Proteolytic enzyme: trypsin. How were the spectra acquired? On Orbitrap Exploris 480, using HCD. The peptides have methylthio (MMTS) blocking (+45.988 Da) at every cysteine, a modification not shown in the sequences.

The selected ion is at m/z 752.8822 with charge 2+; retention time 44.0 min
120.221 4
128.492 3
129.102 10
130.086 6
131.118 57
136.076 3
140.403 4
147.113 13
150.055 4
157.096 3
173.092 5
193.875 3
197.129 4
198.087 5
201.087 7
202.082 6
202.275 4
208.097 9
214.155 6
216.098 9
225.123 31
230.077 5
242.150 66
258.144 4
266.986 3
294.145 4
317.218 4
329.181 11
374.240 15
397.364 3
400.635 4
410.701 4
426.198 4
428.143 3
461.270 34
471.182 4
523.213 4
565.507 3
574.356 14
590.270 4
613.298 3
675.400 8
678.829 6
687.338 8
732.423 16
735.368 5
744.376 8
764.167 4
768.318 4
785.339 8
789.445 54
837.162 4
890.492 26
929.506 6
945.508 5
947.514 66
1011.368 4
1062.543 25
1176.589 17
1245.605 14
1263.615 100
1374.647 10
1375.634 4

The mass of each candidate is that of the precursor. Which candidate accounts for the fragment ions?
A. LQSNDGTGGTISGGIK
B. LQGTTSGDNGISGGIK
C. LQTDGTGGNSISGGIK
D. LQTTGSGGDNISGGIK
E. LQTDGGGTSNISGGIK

Answer: A
Matched ions (b and y): 15 for A, 7 for B, 7 for C, 7 for D and 7 for E.

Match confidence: confident, 99%
Explained peaks:
- y1, 147.11
- y3, 317.22
- y4, 374.24
- y5, 461.27
- y6, 574.36
- y7, 675.40
- y8, 732.42
- y9, 789.45
- y10, 890.49
- y11, 947.51
- y12, 1062.54
- y13, 1176.59
- y14, 1263.62
- b2, 242.15
- b3, 329.18
- y1-H2O, 129.10
- y1-NH3, 130.09
- y11-H2O, 929.51
- y14-H2O, 1245.61
- y15-NH3, 1374.65
- y15-H2O++, 687.34
- b2-NH3, 225.12
- b4-NH3, 426.20
- a2, 214.16
- p-NH3++, 744.38
- int. QS-H2O, 198.09
- int. SN, 202.08
- int. QS, 216.10
- int. ND, 230.08
- int. ISG, 258.14